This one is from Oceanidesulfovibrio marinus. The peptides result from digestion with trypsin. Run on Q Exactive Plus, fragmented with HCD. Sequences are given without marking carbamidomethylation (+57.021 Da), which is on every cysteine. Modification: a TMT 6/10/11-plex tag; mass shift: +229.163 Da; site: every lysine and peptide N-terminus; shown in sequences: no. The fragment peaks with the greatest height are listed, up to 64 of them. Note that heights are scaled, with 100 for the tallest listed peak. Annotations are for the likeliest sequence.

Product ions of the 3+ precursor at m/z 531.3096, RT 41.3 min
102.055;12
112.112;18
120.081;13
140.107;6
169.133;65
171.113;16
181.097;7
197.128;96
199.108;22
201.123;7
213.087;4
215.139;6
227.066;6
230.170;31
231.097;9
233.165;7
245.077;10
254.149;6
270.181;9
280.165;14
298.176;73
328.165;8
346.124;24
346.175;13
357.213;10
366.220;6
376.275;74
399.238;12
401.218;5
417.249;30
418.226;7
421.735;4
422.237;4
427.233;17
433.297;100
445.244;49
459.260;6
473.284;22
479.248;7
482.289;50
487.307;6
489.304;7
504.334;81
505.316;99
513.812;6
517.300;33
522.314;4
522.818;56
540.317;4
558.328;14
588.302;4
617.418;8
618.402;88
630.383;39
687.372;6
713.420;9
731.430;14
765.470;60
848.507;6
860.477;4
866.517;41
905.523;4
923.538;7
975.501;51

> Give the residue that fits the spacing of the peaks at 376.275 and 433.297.
For a gap of 57.022, the match is glycine (G), with residue mass 57.021.

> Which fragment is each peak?
imm E: 102.06
cleaved tag: 230.17
int TED: 346.12
y1: 376.28
y6-H2O²⁺: 422.24
y2: 433.30
y3-NH3: 487.31
a3: 489.30
y3: 504.33
b3: 517.30
y4: 617.42
b4: 630.38
b5-H2O: 713.42
b5: 731.43
b6: 860.48
b7: 975.50

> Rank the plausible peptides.
GMVLTEDLAGK - 0.99